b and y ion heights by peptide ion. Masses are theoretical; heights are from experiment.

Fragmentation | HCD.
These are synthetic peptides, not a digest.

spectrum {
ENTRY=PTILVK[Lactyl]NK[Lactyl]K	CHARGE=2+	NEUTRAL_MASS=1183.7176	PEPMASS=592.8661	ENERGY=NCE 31
          m/e Rel. Int. [%]    Annotation
    1087.6721            22            y8
     986.6245            51            y7
     873.5404            66            y6
     760.4564            52            y5
     724.4603             1            b6
     661.3879            48            y4
     524.3442             3            b5
     519.8134             1          b8^2
     461.2718            29            y3
     437.2738             9          y6^2
     425.2758            14            b4
     380.7318             2          y5^2
     347.2289            16            y2
     331.1976             1          y4^2
     312.1918            33            b3
     199.1077           100            b2
     147.1128            91            y1
}

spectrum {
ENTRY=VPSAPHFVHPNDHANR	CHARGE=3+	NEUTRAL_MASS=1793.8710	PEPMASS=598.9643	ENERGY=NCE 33
          m/e Rel. Int. [%]    Annotation
    1206.5763            27           y10
    1059.5078            27            y9
     960.4395            48            y8
     848.4086            24         y15^2
     835.4461             5            b8
     823.3806           100            y7
     799.8822            62         y14^2
     756.3661            16         y13^2
     736.3777            14            b7
     726.3278            16            y6
     720.8476            98         y12^2
     672.3212            30         y11^2
     612.2849            13            y5
     603.7917            21         y10^2
     497.2579            55            y4
     480.7234            11          y8^2
     412.1939            83          y7^2
     360.1990             5            y3
     355.1976             8            b4
     284.1605             8            b3
     197.1284            17            b2
     175.1190            17            y1
}

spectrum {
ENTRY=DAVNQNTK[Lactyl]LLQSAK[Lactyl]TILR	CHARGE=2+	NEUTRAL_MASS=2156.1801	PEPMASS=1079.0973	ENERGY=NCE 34
          m/e Rel. Int. [%]    Annotation
    1629.9534            25           y13
    1515.9105            36           y12
    1414.8628            44           y11
    1214.7467            79           y10
    1101.6626           100            y9
    1056.5320            11            b9
     988.5786            70            y8
     860.5200            53            y7
     773.4880            15            y6
     743.3318            12            b7
     702.4509            14            y5
     528.2413             6            b5
     502.3347            28            y4
     401.2871            10            y3
     400.1827            10            b4
     288.2030            19            y2
     286.1397            21            b3
     187.0713            23            b2
     175.1190            56            y1
}